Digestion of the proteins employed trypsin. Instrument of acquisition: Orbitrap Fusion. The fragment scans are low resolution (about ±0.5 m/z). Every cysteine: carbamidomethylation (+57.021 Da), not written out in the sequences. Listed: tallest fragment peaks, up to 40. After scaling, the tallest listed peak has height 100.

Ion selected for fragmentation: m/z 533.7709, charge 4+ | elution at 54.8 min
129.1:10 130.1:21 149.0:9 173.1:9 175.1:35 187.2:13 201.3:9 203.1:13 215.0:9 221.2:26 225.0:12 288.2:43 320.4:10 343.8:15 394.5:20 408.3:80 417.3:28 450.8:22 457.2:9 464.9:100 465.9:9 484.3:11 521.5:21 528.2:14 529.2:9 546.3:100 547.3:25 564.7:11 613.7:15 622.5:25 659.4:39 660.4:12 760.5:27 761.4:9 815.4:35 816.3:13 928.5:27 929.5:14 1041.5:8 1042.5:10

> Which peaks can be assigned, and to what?
175.1 (y1 +R) | 288.2 (y2 +L) | 417.3 (y3 +E) | 546.3 (y4 +E) | 659.4 (y5 +I) | 760.5 (y6 +T) | 457.2 (b3 +RYH) | 528.2 (b4 +A) | 343.8 (b6²⁺ +TG) | 815.4 (b7 +E) | 408.3 (b7²⁺) | 928.5 (b8 +L) | 464.9 (b8²⁺) | 1041.5 (b9 +L) | 521.5 (b9²⁺) | 564.7 (b10²⁺ +S) | 622.5 (b11²⁺ +D) | 129.1 (a1) | 547.3 (y4 iso1) | 660.4 (y5 iso1) | 761.4 (y6 iso1) | 816.3 (b7 iso1) | 929.5 (b8 iso1)

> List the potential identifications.
1. RYHATGELLSDETIEELR, 0.99

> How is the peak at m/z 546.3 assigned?
m/z 546.3 is due to y4, that is, the last 4 residues (EELR), charge 1+.

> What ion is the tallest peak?
The ion b8²⁺ accounts for m/z 464.9: the first 8 residues (RYHATGEL), charge 2+.

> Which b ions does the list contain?
b3, b4, b6, b7, b8, b9, b10 and b11.

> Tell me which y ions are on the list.
y1, y2, y3, y4, y5 and y6.